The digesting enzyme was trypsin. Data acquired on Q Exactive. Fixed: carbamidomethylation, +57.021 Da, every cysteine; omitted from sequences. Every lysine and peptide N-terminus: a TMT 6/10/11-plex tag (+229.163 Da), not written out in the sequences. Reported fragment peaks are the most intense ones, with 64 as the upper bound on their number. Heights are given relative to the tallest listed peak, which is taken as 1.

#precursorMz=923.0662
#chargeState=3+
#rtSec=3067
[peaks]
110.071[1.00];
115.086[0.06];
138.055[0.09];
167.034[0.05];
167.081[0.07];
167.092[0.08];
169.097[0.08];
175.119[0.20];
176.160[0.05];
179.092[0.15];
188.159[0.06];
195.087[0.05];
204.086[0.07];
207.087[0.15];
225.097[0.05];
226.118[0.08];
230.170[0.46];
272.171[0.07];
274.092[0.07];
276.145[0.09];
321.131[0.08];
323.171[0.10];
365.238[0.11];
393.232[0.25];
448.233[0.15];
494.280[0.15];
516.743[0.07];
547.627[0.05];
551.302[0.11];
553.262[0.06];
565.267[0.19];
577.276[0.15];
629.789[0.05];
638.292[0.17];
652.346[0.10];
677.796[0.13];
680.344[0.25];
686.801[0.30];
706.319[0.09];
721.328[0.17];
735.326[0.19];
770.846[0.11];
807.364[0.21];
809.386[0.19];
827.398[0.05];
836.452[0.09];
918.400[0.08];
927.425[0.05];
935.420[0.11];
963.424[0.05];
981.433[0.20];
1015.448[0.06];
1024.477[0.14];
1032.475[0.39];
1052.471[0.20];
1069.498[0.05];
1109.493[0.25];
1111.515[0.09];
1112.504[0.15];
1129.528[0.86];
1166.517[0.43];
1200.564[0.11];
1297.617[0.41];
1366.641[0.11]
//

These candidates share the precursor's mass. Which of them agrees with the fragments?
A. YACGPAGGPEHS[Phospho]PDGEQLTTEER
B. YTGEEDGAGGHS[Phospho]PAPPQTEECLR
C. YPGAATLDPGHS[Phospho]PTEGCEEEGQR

Answer: B
A count of matched b and y ions gives 2 for A, 21 for B and 2 for C.

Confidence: very strong
Matched peaks: 110.071 immonium H, 1129.528 y9, 230.170 intact tag, 1166.517 b10, 1297.617 y11, 1032.475 y8, 686.801 b12-H3PO4^2+, 680.344 b4, 1109.493 b9, 393.232 b1, 807.364 y6, 981.433 b7, 175.119 y1, 1052.471 b8, 565.267 y9^2+, 809.386 b5, 735.326 b13-H3PO4^2+, 577.276 y4, 1112.504 y9-NH3, 448.233 y3, 494.280 b2, 1024.477 a8, 935.420 y7, 770.846 b14-H3PO4^2+, 1200.564 y10, 1366.641 y12-H3PO4, 551.302 b3, 365.238 a1, 323.171 internal PPQ, 652.346 a4, 1111.515 y9-H2O, 706.319 y5, 167.092 internal GH-CO, 918.400 y7-NH3, 169.097 internal PA, 226.118 internal PQ, 516.743 y8^2+, 1015.448 y8-NH3, 553.262 internal PPQTE, 963.424 b7-H2O, 195.087 internal GH